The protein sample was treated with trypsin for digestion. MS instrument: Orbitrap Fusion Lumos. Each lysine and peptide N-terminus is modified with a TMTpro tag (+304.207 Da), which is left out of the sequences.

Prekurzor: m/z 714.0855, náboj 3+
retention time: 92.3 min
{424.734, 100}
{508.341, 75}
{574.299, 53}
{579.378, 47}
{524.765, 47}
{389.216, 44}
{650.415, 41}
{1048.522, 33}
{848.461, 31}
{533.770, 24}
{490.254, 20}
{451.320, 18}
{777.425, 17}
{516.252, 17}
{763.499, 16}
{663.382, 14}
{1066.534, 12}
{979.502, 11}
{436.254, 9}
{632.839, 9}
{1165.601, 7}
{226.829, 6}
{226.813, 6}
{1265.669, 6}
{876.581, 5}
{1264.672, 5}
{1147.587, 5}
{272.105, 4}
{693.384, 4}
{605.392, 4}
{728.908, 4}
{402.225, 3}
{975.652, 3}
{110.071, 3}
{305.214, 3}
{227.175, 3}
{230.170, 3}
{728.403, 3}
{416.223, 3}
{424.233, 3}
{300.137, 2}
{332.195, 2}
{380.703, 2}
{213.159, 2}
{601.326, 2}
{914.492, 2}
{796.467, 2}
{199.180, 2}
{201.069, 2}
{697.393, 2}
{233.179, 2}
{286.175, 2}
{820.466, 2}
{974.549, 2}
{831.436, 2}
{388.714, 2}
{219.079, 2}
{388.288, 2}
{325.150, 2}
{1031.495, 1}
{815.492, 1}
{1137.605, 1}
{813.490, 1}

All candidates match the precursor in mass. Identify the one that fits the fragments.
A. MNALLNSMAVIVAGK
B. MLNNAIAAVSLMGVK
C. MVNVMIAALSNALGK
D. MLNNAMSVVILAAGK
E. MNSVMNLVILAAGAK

D; MLNNAMSVVILAAGK.

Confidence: almost certain
Fragment ions: 199.180: int(IL-CO), 201.069: int(MS-H2O), 213.159: int(VI), 219.079: int(MS), 227.175: int(IL), 286.175: int(SVV), 305.214: intact tag, 436.254: b1, 451.320: y1, 508.341: y2, 579.378: y3, 650.415: y4, 663.382: b3, 763.499: y5, 777.425: b4, 796.467: y13^2, 820.466: a5, 831.436: b5-NH3, 848.461: b5, 876.581: y6, 975.652: y7, 979.502: b6, 1048.522: b7-H2O, 1066.534: b7, 1137.605: a8, 1147.587: b8-H2O, 1165.601: b8, 1264.672: b9, 1265.669: b9 M+1